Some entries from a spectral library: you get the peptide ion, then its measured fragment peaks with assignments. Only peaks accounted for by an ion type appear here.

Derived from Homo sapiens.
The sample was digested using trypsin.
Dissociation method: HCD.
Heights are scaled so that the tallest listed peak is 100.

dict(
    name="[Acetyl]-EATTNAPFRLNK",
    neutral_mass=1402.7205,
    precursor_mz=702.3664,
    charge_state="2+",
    mz=[1161.620, 1144.611, 1060.581, 1043.574, 959.534, 942.525, 845.493, 774.456, 757.443, 630.272, 612.272, 427.183, 344.146, 326.131, 317.145, 287.134, 261.156, 243.095, 225.085, 215.101, 147.112, 144.065, 130.086, 129.102, 120.080],
    rel_int=[40, 12, 54, 8, 46, 12, 48, 100, 14, 13, 11, 17, 13, 20, 5, 5, 9, 35, 23, 25, 12, 13, 4, 10, 5],
    annotation=["y10", "y10-NH3", "y9", "y9-NH3", "y8", "y8-NH3", "y7", "y6", "y6-NH3", "b6", "b6-H2O", "b4-H2O", "b3", "b3-H2O", "int(TTN)", "int(TNA)", "y2", "b2", "b2-H2O", "a2", "y1", "a1", "y1-NH3", "y1-H2O", "Imm-F"]
)
Confidence in the match: confident

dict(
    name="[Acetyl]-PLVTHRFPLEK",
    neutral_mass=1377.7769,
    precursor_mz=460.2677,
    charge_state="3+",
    mz=[1027.561, 926.515, 789.469, 633.363, 620.361, 563.813, 494.285, 486.287, 352.225, 276.154, 258.144, 253.154, 235.143, 225.159, 213.159, 201.123, 185.164, 173.128, 147.112, 130.086, 129.102, 120.080, 112.075, 110.071, 102.054],
    rel_int=[7, 4, 2, 1, 3, 3, 1, 3, 2, 6, 7, 9, 5, 17, 4, 2, 8, 2, 20, 19, 16, 26, 100, 5, 4],
    annotation=["y8", "y7", "y6", "y5", "y10++", "y9++", "int(VTHR)", "y4", "b3", "y2", "y2-H2O", "b2", "b2-H2O", "a2", "int(LV)", "int(VT)", "int(LV-CO)", "int(VT-CO)", "y1", "y1-NH3", "y1-H2O", "Imm-F", "a1", "Imm-H", "Imm-E"]
)
Confidence in the match: confident